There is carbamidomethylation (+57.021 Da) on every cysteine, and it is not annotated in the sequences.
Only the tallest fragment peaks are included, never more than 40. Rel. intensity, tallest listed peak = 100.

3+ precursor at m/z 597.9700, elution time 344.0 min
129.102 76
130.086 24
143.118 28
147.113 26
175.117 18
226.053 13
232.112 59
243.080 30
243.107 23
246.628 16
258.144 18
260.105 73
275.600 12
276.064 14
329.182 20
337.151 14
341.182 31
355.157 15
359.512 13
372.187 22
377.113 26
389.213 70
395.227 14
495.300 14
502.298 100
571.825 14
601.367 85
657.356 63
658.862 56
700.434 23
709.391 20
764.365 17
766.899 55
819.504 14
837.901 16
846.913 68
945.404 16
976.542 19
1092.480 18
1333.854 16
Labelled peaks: 147.11 y1 +K; 389.21 y3 +NQ; 502.30 y4 +I; 601.37 y5 +V; 700.43 y6 +V; 976.54 y8 +EF; 658.86 y11²⁺ +PDK; 709.39 y12²⁺ +T; 766.90 y13²⁺ +D; 846.91 y14²⁺ +C; 260.11 b2 +VC; 945.40 b8; 129.10 y1-H2O; 130.09 y1-NH3; 258.14 y2-NH3; 372.19 y3-NH3; 837.90 y14-H2O²⁺; 232.11 a2; 243.11 NQ internal; 276.06 CD internal; 341.18 PDK internal; 377.11 CDT internal
Sequence: VCDTPDKEFVVINQK (prob. 0.99)
Molecular formula: C78H126N20O26S | Theoretical neutral mass: 1790.8873 Da | Share of listed intensity explained: 72% | Bond coverage: 11 of 14 | Neutral mass: 1790.888 Da | Residues whose order the peaks leave open: P5-K7, N13-Q14

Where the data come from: The sample under study is from Trichoplax sp. H2. The sample: material: whole animals. enzyme=trypsin. Measured on Q Exactive (HCD).